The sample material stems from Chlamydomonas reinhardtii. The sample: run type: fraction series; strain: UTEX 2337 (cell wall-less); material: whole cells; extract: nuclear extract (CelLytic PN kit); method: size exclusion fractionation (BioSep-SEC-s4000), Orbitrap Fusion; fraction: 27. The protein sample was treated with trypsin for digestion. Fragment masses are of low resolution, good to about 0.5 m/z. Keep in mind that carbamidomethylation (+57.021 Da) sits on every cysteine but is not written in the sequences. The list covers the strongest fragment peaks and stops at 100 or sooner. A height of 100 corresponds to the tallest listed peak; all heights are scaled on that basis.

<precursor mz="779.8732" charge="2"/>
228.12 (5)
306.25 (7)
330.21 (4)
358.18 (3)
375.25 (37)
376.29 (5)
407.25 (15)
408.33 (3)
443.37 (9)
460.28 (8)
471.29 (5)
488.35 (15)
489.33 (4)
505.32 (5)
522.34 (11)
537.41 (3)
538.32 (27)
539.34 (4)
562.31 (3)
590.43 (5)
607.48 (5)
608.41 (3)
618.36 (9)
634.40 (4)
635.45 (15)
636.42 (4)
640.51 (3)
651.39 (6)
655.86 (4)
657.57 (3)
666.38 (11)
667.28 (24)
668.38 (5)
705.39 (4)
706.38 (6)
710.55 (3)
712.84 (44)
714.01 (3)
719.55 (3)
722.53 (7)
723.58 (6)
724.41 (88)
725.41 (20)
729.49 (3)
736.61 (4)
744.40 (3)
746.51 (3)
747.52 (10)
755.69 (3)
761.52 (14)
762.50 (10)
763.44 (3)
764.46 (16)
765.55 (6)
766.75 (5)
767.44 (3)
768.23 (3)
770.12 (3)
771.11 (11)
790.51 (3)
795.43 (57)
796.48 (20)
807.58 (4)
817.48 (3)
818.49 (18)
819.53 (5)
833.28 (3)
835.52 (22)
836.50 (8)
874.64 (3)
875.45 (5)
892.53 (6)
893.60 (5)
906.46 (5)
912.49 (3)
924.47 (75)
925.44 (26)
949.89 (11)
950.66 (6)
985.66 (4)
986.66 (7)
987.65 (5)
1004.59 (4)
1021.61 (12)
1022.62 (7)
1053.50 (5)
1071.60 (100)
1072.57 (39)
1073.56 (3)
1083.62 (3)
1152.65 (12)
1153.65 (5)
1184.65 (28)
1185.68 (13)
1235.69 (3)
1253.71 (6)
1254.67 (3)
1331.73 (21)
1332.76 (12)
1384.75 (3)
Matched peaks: 306.25 [y2 +MR] | 407.25 [y3 +T] | 538.32 [y4 +M] | 667.28 [y5 +E] | 724.41 [y6 +G] | 795.43 [y7 +A] | 924.47 [y8 +E] | 1071.60 [y9 +F] | 1184.65 [y10 +L] | 1331.73 [y11 +F] | 666.38 [y11^2] | 228.12 [b2 +IN] | 375.25 [b3 +F] | 488.35 [b4 +L] | 635.45 [b5 +F] | 764.46 [b6 +E] | 835.52 [b7 +A] | 892.53 [b8 +G] | 1021.61 [b9 +E] | 1152.65 [b10 +M] | 1253.71 [b11 +T] | 1384.75 [b12 +M] | 706.38 [y6-H2O] | 906.46 [y8-H2O] | 1053.50 [y9-H2O] | 358.18 [b3-NH3] | 471.29 [b4-NH3] | 618.36 [b5-NH3] | 746.51 [b6-H2O] | 747.52 [b6-NH3] | 817.48 [b7-H2O] | 818.49 [b7-NH3] | 875.45 [b8-NH3] | 1004.59 [b9-NH3] | 1235.69 [b11-H2O] | 460.28 [a4] | 607.48 [a5] | 771.11 [prec-H2O^2] | 376.29 [b3 13C] | 408.33 [y3 13C] | 489.33 [b4 13C] | 539.34 [y4 13C] | 636.42 [b5 13C] | 668.38 [y5 13C] | 725.41 [y6 13C] | 765.55 [b6 13C] | 796.48 [y7 13C] | 819.53 [b7-NH3 13C] | 836.50 [b7 13C] | 925.44 [y8 13C] | 1022.62 [b9 13C] | 1072.57 [y9 13C] | 1153.65 [b10 13C] | 1185.68 [y10 13C] | 1254.67 [b11 13C] | 1332.76 [y11 13C]
Suggested sequence: INFLFEAGEMTMR (high, 99%)
Modified residues: none
Molecular formula: C69H107N17O20S2
Calculated monoisotopic mass: 1557.7320 Da
Mass error: -0.1 ppm
Share of listed intensity explained: 79%
Backbone bonds with an ion: 11 of 12
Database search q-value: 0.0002
Source protein: amidophosphoribosyltransferase (CHLRE_05g234638v5, A0A2K3DSL4)
Residues: 243-255
Organism: Chlamydomonas reinhardtii
Residues the ladder does not order: I1-N2